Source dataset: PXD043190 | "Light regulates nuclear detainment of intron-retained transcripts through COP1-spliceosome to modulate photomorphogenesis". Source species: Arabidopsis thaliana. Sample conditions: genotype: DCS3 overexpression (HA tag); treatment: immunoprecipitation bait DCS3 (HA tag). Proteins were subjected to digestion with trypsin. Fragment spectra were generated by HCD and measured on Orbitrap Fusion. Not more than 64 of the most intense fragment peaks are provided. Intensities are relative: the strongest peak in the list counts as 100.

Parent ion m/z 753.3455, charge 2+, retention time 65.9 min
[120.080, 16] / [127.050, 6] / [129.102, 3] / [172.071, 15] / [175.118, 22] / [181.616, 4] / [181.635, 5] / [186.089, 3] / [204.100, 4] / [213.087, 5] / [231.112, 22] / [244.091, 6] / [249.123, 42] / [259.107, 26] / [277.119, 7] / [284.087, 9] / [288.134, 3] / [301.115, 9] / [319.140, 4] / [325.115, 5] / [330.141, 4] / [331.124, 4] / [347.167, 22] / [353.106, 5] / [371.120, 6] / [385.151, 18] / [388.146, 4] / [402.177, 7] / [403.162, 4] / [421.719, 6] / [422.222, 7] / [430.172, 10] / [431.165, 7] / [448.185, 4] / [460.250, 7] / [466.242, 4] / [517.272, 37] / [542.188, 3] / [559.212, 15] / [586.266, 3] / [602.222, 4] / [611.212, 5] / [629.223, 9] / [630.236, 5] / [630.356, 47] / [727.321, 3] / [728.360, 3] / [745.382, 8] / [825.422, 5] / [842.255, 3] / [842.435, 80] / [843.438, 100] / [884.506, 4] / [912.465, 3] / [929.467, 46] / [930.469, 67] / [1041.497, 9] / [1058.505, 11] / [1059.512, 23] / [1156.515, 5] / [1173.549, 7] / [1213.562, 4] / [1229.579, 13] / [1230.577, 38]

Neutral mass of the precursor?
1504.676 Da, from (m/z − 1.00728) × 2.

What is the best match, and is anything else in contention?
EFGNESPDLGLGDR [very high]

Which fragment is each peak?
y1 175.118, y3 347.167, y4 460.250, y5 517.272, y6 630.356, y7 745.382, y8 842.435, y8++ 421.719, y9 929.467, y10 1058.505, y12 1229.579, b2 277.119, b4 448.185, y3-NH3 330.141, y7-NH3 728.360, b2-H2O 259.107, b4-H2O 430.172, b5-H2O 559.212, a2 249.123, int(GN) 172.071, int(PD) 213.087, int(NE) 244.091, int(GNE) 301.115, int(FGN) 319.140, int(NES) 331.124, int(GNES) 388.146, imm F 120.080, y8++ 13C 422.222

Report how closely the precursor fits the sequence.
The calculated m/z is 753.3470, so the error is -2.0 ppm.

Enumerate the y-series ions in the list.
y1, y3, y4, y5, y6, y7, y8, y9, y10 and y12.

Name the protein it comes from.
Probable glycerol-3-phosphate acyltransferase 8 (GPAT8, Q5XF03), residues 184 to 197; it is shared, with other genes numbering 2.

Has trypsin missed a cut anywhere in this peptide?
Count: 0.